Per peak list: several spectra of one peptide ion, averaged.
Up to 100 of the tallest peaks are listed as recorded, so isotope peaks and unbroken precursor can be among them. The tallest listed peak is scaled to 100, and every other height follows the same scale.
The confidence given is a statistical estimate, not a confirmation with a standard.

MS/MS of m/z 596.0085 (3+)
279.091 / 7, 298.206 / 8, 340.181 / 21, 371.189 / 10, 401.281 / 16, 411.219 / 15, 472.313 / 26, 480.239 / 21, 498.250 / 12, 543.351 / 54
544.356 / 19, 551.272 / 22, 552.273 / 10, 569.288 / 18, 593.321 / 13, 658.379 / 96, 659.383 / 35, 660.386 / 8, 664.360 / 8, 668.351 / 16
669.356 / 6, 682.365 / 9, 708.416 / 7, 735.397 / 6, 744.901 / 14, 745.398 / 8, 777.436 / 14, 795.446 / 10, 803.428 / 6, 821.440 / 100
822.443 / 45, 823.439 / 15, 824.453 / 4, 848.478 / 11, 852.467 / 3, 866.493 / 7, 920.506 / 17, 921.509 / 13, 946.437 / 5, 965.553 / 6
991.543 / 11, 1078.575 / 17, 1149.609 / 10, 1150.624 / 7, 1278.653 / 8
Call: AILPLEASAVYDAALLR (0.99)
Monoisotopic mass: 1785.0036 Da
Matched intensity: 85%
Bonds covered: 11 of 16
Order not shown by the fragments: A1-L3, P4-L5, L15-R17
Annotation:
- 401.281: y3
- 472.313: y4
- 543.351: y5
- 658.379: y6
- 821.440: y7
- 411.219: y7^2+
- 920.506: y8
- 991.543: y9
- 1078.575: y10
- 1149.609: y11
- 1278.653: y12
- 744.901: y14^2+
- 298.206: b3
- 708.416: b7
- 795.446: b8
- 866.493: b9
- 965.553: b10
- 803.428: y7-H2O
- 777.436: b8-H2O
- 848.478: b9-H2O
- 279.091: internal-YD
- 340.181: internal-PLE
- 371.189: internal-DAAL
- 498.250: internal-PLEAS
- 569.288: internal-PLEASA
- 544.356: y5 iso1
- 659.383: y6 iso1
- 660.386: y6 iso2
- 745.398: y14^2+ iso1
- 822.443: y7 iso1
- 823.439: y7 iso2
- 824.453: y7 iso3
- 921.509: y8 iso1
- 1150.624: y11 iso1

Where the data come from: Organism of origin: Zea mays. The peptide ions were fragmented by CID.